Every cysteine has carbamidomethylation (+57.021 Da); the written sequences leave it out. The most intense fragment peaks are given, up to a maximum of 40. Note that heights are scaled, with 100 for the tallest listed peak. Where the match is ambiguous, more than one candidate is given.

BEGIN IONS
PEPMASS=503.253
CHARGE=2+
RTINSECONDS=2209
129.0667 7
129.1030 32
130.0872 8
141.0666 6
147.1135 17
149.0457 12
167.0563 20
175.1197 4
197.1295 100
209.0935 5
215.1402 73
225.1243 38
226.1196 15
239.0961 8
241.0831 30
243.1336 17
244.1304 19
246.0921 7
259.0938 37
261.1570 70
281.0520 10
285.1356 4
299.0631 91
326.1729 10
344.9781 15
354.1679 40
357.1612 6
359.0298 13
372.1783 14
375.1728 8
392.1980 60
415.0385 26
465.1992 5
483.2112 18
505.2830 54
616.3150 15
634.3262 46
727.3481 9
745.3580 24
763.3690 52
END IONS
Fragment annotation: y1 147.1135, y2 261.1570, y3 392.1980, y4 505.2830, y5 634.3262, y6 763.3690, b2 243.1336, b3 372.1783, y1-H2O 129.1030, y1-NH3 130.0872, y2-NH3 244.1304, y3-NH3 375.1728, y5-H2O 616.3150, b2-H2O 225.1243, b3-H2O 354.1679, b4-H2O 483.2112, a2 215.1402, internal-EE-H2O 241.0831, internal-MN 246.0921, internal-EE 259.0938
Sequence: ELEELMNK
How sure: 99%
Modifications: none
Elemental formula: C42H72N10O16S
From protein: Epidermal growth factor receptor kinase substrate 8-like protein 2 (EPS8L2, Q9H6S3)
Location: 696-703
Protein's organism: Homo sapiens
Observed mass: 1004.491 Da
Residues whose order the peaks leave open: E1-L2

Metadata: The origin of the sample is Homo sapiens. Fragmentation technique: HCD.